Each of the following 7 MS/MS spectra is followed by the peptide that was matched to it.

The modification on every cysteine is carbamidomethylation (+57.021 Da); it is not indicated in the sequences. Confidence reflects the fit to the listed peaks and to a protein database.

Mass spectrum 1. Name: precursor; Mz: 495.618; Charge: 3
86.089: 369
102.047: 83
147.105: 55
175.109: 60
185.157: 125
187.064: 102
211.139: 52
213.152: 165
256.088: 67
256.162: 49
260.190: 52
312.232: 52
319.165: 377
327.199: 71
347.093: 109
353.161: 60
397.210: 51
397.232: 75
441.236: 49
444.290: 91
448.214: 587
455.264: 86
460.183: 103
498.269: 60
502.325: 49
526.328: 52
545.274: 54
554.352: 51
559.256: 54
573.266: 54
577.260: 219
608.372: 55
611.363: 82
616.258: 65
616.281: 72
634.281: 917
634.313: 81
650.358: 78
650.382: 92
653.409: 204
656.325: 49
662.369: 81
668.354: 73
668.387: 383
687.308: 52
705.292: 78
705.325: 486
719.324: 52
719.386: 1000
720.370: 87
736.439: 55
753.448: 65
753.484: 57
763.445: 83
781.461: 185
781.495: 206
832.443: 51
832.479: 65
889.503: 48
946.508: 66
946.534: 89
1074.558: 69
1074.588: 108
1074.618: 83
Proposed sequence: VLVVGAGGIGCELLK [probable, 90%]
PTMs: only the fixed ones; Chemical formula: C66H117N17O19S
Interpreted peaks:
m/z 312.232: b3
m/z 502.325: y4
m/z 653.409: b8
m/z 662.369: y5
m/z 719.386: y6
m/z 832.443: y7
m/z 889.503: y8
m/z 946.508: y9
m/z 1074.558: y11

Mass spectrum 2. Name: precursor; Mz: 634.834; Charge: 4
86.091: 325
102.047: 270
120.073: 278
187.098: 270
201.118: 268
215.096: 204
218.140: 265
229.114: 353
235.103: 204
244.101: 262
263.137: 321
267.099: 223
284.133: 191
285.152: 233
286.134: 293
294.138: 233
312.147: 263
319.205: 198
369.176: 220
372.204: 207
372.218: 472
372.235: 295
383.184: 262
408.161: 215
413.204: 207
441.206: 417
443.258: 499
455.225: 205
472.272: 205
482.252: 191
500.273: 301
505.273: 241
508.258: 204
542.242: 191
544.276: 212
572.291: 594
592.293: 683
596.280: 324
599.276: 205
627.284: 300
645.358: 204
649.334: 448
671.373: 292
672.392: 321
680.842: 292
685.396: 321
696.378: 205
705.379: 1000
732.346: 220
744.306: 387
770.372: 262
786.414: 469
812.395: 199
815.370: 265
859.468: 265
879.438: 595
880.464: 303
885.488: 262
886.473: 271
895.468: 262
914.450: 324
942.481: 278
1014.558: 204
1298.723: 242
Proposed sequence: VEVTAPDVEVSLPSVEVDVEAPGAK [probable, 90%]
PTMs: none; Chemical formula: C111H182N26O41
Interpreted peaks:
m/z 372.218: y4
m/z 443.258: y5
m/z 482.252: b5-H2O
m/z 500.273: b5
m/z 592.293: y12-NH3 2+
m/z 649.334: y13 2+
m/z 671.373: y7
m/z 786.414: y8

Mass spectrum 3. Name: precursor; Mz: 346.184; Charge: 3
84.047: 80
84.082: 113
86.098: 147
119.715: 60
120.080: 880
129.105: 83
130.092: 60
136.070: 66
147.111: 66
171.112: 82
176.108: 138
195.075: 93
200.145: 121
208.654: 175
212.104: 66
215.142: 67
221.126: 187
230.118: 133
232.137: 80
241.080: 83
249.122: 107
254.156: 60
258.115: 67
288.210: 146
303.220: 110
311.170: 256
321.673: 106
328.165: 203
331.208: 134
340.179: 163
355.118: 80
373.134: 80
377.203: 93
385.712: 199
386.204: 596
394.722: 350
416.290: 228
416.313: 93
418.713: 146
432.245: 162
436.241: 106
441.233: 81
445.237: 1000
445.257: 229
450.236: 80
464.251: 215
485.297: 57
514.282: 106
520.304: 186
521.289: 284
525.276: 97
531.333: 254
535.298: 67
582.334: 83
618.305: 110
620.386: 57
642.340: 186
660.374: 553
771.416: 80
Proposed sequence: FTQEDLRK [secure, 99%]
PTMs: none; Chemical formula: C45H73N13O15
Interpreted peaks:
m/z 84.082: immonium K-NH3
m/z 86.098: immonium L/I
m/z 120.080: immonium F
m/z 147.111: y1
m/z 208.654: y3 2+
m/z 221.126: a2
m/z 249.122: b2
m/z 340.179: p-H2O 3+
m/z 373.134: int. QED
m/z 385.712: y6-H2O 2+
m/z 386.204: y6-NH3 2+
m/z 394.722: y6 2+
m/z 416.290: y3
m/z 436.241: y7-H2O 2+
m/z 445.237: y7 2+
m/z 531.333: y4
m/z 660.374: y5

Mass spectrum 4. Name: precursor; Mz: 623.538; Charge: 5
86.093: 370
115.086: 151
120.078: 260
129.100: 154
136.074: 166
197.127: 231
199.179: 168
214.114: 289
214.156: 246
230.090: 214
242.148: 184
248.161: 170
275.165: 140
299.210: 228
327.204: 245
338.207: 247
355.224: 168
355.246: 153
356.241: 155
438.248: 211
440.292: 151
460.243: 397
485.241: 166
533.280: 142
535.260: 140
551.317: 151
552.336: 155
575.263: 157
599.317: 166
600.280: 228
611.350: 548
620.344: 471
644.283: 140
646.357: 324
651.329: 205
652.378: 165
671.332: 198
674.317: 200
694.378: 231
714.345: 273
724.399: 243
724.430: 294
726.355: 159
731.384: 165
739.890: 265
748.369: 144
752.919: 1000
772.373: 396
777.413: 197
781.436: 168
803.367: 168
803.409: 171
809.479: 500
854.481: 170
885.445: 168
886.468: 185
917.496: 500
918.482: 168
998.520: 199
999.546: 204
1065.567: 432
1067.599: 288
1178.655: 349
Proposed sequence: QLLLTADDRVNPCIGGVILFHETLYQK [probable, 90%]
PTMs: only the fixed ones; Chemical formula: C140H225N37O41S
Interpreted peaks:
m/z 86.093: immonium L/I
m/z 136.074: immonium Y
m/z 214.156: a2
m/z 242.148: b2
m/z 327.204: int. IGGV
m/z 338.207: b3-NH3
m/z 533.280: y8 2+
m/z 551.317: y4
m/z 552.336: b5-NH3
m/z 611.350: b11-H2O 2+
m/z 620.344: b11 2+
m/z 646.357: y10 2+
m/z 652.378: y5
m/z 724.399: y12 2+
m/z 739.890: b13-H2O 2+
m/z 752.919: y13 2+
m/z 918.482: y7
m/z 1065.567: y8
m/z 1178.655: y9

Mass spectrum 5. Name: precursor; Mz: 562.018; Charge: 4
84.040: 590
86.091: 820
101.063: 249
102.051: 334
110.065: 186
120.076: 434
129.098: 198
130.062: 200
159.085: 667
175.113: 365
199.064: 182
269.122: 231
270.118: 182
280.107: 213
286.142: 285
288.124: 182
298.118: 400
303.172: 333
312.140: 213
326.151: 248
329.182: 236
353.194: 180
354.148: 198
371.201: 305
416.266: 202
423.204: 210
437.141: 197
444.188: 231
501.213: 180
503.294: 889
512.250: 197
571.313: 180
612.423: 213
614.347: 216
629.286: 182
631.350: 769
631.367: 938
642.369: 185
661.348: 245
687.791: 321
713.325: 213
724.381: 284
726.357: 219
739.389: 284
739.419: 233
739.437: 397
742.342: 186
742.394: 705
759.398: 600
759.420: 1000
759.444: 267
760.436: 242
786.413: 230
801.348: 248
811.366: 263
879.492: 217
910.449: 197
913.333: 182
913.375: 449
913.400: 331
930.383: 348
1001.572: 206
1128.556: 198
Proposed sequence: QNKDDEAEWQELQQSIQR [probable, 90%]
PTMs: none; Chemical formula: C93H145N29O36
Interpreted peaks:
m/z 303.172: y2
m/z 329.182: int. QSI
m/z 353.194: b3-H2O
m/z 371.201: b3
m/z 416.266: y3
m/z 444.188: int. EWQ
m/z 503.294: y4
m/z 631.350: y5
m/z 742.394: y6-NH3
m/z 759.420: y6
m/z 801.348: b7
m/z 930.383: b8

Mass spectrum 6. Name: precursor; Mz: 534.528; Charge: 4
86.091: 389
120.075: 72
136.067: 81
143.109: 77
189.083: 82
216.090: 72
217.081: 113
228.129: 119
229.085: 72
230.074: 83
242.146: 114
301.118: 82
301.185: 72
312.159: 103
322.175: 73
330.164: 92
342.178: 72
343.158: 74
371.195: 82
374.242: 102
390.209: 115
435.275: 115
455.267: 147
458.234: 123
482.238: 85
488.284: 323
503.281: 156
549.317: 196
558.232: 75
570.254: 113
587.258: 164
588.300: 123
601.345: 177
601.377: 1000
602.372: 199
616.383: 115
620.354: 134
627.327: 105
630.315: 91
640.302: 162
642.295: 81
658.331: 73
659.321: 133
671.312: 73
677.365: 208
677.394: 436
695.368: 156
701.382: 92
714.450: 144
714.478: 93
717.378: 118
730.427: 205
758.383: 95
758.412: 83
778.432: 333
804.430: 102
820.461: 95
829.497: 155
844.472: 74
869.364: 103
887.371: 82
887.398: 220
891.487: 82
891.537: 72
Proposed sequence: GITNLCVIGGDGSLTGANLFR [probable, 85%] or other [outside chance, 15%]
PTMs: only the fixed ones; Chemical formula: C91H151N27O30S
Interpreted peaks:
m/z 435.275: y3
m/z 549.317: y4
m/z 620.354: y5
m/z 642.295: b6-NH3
m/z 659.321: b6
m/z 677.365: y6
m/z 758.383: b7
m/z 778.432: y7

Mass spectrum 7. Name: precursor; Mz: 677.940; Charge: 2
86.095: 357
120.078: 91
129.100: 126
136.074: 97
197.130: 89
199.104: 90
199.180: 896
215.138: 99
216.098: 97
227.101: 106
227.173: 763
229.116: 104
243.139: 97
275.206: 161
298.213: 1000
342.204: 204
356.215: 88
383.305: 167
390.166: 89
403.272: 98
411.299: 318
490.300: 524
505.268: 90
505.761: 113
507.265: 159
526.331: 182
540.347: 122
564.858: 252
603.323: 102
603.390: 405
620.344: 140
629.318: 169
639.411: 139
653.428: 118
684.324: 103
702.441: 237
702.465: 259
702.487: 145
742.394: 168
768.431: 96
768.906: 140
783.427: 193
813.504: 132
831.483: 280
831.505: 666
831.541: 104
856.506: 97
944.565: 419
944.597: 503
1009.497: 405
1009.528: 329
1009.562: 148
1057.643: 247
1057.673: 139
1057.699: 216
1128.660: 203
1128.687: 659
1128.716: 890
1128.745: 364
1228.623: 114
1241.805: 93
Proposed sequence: LIALLEVLSQKK [secure, 99%]
PTMs: none; Chemical formula: C63H115N15O17
Interpreted peaks:
m/z 86.095: immonium L/I
m/z 199.180: a2
m/z 216.098: int. SQ
m/z 227.173: b2
m/z 275.206: y2
m/z 298.213: b3
m/z 342.204: int. LEV
m/z 383.305: a4
m/z 403.272: y3
m/z 411.299: b4
m/z 490.300: y4
m/z 564.858: y10 2+
m/z 603.390: y5
m/z 653.428: b6
m/z 702.441: y6
m/z 831.483: y7
m/z 944.565: y8
m/z 1057.673: y9
m/z 1128.687: y10
m/z 1241.805: y11

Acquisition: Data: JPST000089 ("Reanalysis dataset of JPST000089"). Taxonomy: Homo sapiens. Proteins were proteolysed with trypsin. Tandem mass spectra were obtained on TripleTOF 5600.